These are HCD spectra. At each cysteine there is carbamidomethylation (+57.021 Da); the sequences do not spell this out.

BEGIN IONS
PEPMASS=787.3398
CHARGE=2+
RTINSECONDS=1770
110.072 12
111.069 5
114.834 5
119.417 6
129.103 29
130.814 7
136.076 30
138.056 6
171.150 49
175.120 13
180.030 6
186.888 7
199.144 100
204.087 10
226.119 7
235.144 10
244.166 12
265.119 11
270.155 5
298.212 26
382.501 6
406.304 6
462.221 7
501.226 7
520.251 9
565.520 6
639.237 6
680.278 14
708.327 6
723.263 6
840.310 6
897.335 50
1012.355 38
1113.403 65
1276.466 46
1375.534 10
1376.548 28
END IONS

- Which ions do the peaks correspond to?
  175.120 -> y1 +R, 520.251 -> y5, 680.278 -> y6 +C, 840.310 -> y7 +C, 897.335 -> y8 +G, 1012.355 -> y9 +D, 1113.403 -> y10 +T, 1276.466 -> y11 +Y, 1375.534 -> y12 +V, 199.144 -> b2 +VV, 298.212 -> b3 +V, 171.150 -> a2, 265.119 -> int YT, 136.076 -> Imm-Y

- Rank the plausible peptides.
  1) VVVYTDGCCSSNGR, probability 99%

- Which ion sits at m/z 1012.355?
  The ion y9 gives the peak at m/z 1012.355; it corresponds to the last 9 residues (DGCCSSNGR), charge 1+.

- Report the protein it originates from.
  Ribonuclease H1 (RNASEH1, O60930), residues 140 to 153.

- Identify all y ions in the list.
  y1, y5, y6, y7, y8, y9, y10, y11 and y12.

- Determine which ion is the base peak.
  That's b2 at m/z 199.144, in other words the first 2 residues (VV), charge 1+.